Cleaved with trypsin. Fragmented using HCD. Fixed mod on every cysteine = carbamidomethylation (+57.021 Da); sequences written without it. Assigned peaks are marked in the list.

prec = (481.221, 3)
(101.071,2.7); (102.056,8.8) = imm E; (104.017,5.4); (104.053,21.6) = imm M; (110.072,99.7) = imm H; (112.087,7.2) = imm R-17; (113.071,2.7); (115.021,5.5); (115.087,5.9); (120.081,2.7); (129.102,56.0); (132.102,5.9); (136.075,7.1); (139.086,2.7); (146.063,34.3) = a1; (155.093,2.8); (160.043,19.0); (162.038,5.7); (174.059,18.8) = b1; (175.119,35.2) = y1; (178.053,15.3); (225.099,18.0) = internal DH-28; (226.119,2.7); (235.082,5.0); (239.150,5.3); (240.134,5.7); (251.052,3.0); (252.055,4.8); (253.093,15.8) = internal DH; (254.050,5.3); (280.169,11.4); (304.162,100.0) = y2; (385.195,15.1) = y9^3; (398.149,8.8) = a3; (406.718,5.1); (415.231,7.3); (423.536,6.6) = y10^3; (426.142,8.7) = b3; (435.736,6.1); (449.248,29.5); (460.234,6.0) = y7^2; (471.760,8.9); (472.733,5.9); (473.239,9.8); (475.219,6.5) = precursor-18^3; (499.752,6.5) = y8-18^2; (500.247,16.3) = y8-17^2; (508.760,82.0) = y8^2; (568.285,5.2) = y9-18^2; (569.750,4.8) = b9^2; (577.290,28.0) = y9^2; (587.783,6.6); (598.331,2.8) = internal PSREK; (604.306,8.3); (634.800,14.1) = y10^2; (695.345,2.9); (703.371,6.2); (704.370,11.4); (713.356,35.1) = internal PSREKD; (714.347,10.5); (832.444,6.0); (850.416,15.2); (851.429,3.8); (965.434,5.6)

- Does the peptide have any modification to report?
  Yes, this peptide has acetylation on the N-terminus.

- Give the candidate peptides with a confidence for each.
  1. [Acetyl]-MDHPSREKDER [99%]